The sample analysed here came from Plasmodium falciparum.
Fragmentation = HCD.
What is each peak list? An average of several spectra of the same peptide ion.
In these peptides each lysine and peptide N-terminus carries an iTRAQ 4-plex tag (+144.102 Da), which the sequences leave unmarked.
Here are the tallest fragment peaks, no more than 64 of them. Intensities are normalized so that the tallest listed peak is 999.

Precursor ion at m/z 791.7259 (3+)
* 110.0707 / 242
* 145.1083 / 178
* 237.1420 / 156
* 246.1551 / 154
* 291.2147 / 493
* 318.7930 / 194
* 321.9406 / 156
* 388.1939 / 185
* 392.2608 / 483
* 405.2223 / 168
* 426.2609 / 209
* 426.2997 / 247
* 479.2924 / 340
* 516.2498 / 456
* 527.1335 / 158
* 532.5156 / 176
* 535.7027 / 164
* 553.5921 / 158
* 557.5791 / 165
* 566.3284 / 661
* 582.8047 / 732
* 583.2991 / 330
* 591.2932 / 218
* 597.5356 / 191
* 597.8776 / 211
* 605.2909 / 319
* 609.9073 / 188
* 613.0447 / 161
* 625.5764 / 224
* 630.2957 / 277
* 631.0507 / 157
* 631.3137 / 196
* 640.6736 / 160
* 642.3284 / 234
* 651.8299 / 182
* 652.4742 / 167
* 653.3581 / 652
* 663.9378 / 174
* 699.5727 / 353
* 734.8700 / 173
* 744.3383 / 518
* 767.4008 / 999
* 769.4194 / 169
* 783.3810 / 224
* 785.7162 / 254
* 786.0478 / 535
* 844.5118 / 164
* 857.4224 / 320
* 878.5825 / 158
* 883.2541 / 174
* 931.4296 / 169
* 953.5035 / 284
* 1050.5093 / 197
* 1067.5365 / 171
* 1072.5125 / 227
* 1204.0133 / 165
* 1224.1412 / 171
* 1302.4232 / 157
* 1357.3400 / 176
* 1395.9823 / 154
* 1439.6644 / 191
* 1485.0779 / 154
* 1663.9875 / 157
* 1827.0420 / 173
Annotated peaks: 110.07 is immonium H | 145.11 is cleaved tag | 246.16 is a1 | 291.21 is y1 | 388.19 is b2 | 392.26 is y2 | 479.29 is y3 | 516.25 is b3 | 566.33 is y4 | 582.80 is y10++ | 583.30 is y10++ isotope | 605.29 is b9++ | 630.30 is b4 | 642.33 is y11-H2O++ | 653.36 is y5 | 744.34 is b5 | 767.40 is y6 | 785.72 is prec-H2O+++ | 786.05 is prec-NH3+++ | 857.42 is b6 | 953.50 is y8 | 1050.51 is y18++ | 1067.54 is y9 | 1072.51 is b8
Shortlist:
  ENQNNITNHPNSVNSSSTK (0.99)
Explained intensity: 56%
Bond coverage: 16 of 18
Stretches of unproven order: T7-N8, S12-V13